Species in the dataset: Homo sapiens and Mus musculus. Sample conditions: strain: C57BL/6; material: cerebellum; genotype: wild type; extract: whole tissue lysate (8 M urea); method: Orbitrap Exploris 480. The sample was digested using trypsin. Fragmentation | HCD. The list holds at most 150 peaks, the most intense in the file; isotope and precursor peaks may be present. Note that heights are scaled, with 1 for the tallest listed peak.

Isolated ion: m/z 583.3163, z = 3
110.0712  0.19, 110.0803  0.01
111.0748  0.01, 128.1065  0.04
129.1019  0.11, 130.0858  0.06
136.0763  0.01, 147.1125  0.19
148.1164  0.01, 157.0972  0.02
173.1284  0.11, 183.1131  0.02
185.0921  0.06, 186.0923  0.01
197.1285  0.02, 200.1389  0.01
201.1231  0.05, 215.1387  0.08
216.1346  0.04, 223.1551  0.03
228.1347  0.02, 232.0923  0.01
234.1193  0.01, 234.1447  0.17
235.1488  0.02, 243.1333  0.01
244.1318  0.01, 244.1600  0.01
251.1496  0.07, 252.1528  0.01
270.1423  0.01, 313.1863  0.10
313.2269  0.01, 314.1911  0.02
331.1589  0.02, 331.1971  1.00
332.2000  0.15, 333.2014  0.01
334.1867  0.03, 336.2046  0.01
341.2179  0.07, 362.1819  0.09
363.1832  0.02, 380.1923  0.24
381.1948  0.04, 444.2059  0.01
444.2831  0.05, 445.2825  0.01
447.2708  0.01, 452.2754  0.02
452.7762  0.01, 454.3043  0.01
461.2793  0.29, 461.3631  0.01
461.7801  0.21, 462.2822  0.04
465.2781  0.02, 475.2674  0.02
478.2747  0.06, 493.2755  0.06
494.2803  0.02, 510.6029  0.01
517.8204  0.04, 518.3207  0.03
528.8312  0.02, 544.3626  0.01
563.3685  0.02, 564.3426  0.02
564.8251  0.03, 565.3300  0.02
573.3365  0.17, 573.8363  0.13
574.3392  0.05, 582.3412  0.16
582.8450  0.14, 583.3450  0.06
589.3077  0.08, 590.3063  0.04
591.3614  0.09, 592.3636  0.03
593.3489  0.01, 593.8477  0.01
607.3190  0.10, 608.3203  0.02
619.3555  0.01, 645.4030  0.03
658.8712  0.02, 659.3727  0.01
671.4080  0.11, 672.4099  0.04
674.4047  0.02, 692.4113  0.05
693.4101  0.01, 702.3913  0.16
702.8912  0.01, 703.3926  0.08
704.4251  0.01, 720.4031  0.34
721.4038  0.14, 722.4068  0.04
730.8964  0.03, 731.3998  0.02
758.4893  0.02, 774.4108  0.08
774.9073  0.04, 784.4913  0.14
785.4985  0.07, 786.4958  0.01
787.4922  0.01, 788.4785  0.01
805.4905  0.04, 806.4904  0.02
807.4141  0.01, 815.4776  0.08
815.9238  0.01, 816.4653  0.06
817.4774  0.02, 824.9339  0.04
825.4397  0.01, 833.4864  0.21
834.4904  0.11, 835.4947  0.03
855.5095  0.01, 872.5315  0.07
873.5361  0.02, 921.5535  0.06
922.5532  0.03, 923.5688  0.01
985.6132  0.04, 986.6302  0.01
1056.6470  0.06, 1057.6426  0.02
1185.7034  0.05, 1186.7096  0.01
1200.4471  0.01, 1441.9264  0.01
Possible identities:
  VTSGSMEALNLTQLRK [0.99]
Mass error: -1.6 ppm; Share of listed intensity explained: 18%; Protein's organism: Mus musculus; Observed mass: 1746.927 Da; Stretches of unproven order: Q13-R15
What each peak is: 147.1125 y1+, 544.3626 y4+, 645.4030 y5+, 758.4893 y6+, 872.5315 y7+, 985.6132 y8+, 1056.6470 y9+, 528.8312 y9++, 1185.7034 y10+, 593.3489 y10++, 658.8712 y11++, 702.3913 y12++, 730.8964 y13++, 774.4108 y14++, 824.9339 y15++, 201.1231 b2+, 129.1019 y1-H2O+, 130.0858 y1-NH3+, 200.1389 y3-NH3++, 855.5095 y7-NH3+, 815.9238 y15-H2O++, 183.1131 b2-H2O+, 270.1423 b3-H2O+, 173.1284 a2+, 148.1164 y1+ M+1, 593.8477 y10++ M+1, 659.3727 y11++ M+1, 702.8912 y12++ M+1, 731.3998 y13++ M+1, 774.9073 y14++ M+1, 825.4397 y15++ M+1, 873.5361 y7+ M+1, 1057.6426 y9+ M+1, 1186.7096 y10+ M+1
Probable co-eluting peptide: ELHINLIPSK [z=2] - 234.1447 y2+, 243.1333 b2+, 331.1971 y3+, 380.1923 b3+, 444.2831 y4+, 493.2755 b4+, 607.3190 b5+, 671.4080 y6+, 720.4031 b6+, 784.4913 y7+, 833.4864 b7+, 921.5535 y8+